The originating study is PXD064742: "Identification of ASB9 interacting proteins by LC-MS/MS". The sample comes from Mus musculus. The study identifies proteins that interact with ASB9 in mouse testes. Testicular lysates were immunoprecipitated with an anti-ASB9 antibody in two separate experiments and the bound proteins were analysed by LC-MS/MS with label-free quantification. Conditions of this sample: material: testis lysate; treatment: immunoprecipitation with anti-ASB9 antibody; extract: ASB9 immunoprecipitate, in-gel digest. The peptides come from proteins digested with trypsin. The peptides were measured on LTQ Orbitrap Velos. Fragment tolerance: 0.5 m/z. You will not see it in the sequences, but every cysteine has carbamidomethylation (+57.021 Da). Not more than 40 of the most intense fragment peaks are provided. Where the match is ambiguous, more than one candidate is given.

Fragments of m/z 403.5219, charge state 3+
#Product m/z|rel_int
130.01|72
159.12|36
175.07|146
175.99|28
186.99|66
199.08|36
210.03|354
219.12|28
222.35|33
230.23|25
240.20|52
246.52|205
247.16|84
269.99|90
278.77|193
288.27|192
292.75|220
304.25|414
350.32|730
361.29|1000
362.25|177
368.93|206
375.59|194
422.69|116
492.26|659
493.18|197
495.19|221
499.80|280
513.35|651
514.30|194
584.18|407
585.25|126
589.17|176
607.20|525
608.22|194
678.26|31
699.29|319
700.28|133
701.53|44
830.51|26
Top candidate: EKWSADMWR (99%)
Modified residues: none; Chemical formula: C54H77N15O15S; Calculated mass: 1207.5444 Da; Precursor error: -0.5 ppm; Matched intensity: 52%; Backbone bonds with an ion: 5 of 8; Source protein: N-terminal kinase-like protein (Scyl1, Q9EQC5); Neutral mass: 1207.544 Da
Ions assigned:
- 159.12: imm(W)
- 175.07: y1
- 230.23: a2
- 240.20: b2-H2O
- 246.52: y3++
- 292.75: b5-H2O++
- 304.25: y4++
- 350.32: b6-H2O++
- 361.29: y2
- 362.25: y2 iso1
- 492.26: y3
- 493.18: y3 iso1
- 607.20: y4
- 608.22: y4 iso1
- 678.26: y5